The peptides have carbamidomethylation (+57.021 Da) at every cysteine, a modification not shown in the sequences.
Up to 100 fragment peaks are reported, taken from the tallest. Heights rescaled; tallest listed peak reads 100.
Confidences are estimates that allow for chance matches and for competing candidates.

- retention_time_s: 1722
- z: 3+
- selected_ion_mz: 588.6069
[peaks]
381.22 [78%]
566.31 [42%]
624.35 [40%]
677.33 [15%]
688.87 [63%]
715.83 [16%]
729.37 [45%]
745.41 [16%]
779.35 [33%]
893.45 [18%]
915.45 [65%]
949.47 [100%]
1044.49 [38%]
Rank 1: NIAEYEEWYGQPHK
Confidence in the match: probable
Mods: none
Elemental formula: C81H110N20O25
Error: +2.1 ppm
Cleavages seen: 4 of 13
Order not fixed by the main ion series: N1-E6, G10-K14
Labelled peaks: 566.31 y(5); 729.37 y(6); 915.45 y(7); 1044.49 y(8)

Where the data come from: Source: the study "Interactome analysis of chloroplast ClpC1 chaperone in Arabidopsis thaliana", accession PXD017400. Sample source (organism): Arabidopsis thaliana. Sample details: material: rosette leaf, StrepTactin affinity eluate. The enzyme used for digestion was trypsin. Analysis was carried out on Q Exactive.